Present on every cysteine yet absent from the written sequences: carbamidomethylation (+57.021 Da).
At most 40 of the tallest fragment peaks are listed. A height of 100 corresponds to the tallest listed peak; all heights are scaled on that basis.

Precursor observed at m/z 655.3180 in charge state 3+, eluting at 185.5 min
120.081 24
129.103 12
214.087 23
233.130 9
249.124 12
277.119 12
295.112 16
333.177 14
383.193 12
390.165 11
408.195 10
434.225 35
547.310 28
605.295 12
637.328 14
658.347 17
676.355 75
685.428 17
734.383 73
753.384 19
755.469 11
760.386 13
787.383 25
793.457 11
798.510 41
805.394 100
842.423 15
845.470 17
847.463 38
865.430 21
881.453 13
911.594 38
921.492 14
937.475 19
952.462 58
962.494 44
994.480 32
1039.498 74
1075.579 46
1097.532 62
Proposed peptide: FM(+15.99)LKPYESFEELTGEK
Chance of being right: 0.99
Mods: oxidation on M2
Chemical formula: C90H134N18O29S
Precursor mass error: +1.9 ppm
Intensity explained: 49%
Order not fixed by the main ion series: F1-M2, K4-E7, G14-K16
Assigned peaks: 120.08 imm(F), 129.10 y1-H2O, 249.12 int. FE-CO, 277.12 int. FE, 295.11 b2, 333.18 y3, 390.17 int. PYE, 408.20 b3, 434.23 y4, 547.31 y5, 658.35 y6-H2O, 676.36 y6, 787.38 y7-H2O, 805.39 y7, 952.46 y8, 994.48 b8-H2O, 1039.50 y9

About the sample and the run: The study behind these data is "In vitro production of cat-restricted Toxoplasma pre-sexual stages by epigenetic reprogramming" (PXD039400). The study covers Homo sapiens and Toxoplasma gondii RH. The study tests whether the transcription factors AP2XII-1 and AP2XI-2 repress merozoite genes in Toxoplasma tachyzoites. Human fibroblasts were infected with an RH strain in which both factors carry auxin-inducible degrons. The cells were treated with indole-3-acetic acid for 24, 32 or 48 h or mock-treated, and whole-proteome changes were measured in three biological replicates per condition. Protein digestion was performed with trypsin. Data acquired on Q Exactive HF.